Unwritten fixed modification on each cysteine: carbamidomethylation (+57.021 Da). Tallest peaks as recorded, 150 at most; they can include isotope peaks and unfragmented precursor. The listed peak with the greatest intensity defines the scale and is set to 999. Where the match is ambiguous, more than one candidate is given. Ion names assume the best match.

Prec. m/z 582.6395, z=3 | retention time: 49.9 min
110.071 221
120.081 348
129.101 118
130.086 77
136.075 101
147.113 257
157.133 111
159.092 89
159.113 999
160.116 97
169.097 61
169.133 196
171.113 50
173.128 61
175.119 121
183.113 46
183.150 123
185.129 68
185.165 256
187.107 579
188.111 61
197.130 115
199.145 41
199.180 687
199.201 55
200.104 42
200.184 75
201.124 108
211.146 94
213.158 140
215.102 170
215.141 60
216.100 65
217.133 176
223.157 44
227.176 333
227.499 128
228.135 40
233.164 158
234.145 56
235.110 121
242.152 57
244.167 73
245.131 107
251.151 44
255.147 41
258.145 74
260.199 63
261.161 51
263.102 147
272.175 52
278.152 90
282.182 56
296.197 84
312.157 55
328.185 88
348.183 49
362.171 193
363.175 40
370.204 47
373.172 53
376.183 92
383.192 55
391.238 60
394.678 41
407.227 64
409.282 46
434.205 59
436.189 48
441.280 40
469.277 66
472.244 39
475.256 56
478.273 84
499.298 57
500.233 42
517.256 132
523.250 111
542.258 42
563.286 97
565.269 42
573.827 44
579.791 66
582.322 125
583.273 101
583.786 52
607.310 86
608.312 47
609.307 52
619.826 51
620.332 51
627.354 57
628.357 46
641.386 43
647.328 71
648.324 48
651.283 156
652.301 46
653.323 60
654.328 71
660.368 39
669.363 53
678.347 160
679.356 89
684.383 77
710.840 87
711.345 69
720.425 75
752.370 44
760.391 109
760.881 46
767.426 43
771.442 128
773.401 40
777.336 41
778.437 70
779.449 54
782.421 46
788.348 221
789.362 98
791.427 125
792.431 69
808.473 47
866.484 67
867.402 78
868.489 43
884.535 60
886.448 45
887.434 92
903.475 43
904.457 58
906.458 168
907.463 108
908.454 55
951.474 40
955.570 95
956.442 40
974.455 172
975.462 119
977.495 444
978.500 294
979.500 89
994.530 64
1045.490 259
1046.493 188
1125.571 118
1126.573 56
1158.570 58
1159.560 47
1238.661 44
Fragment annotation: immonium H (110.071), immonium F (120.081), y1-H2O (129.101), y1-NH3 (130.086), y1 (147.113), a2 (199.180), a2 isotope (200.184), b2 (227.176), y2 (234.145), int ASV (258.145), int LVD (328.185), y3 (348.183), int VDF (362.171), int VDF isotope (363.175), int DFL (376.183), y7++ (394.678), int LVDF (475.256), y10++ (523.250), y11++ (579.791), y6 (651.283), y12++ (653.323), y13++ (710.840), y13++ isotope (711.345), y7 (788.348), y8 (887.434), y9-H2O (956.442), y9 (974.455), y9 isotope (975.462), y10 (1045.490), y10 isotope (1046.493), y11 (1158.570)
Potential peptides:
1) LLVDFLASVHSTDNSK | 99%
Modified residues: none
Formula: C77H124N20O26
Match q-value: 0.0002
Source protein: Monoacylglycerol lipase ABHD6 (ABHD6, Q1LZ86)
Species: Bos taurus

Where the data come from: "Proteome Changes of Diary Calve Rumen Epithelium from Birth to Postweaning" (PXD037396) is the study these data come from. Taxonomy: Bos taurus. Proteolytic enzyme: trypsin. Mass spectrometer: Q Exactive HF. Fragmentation method: HCD.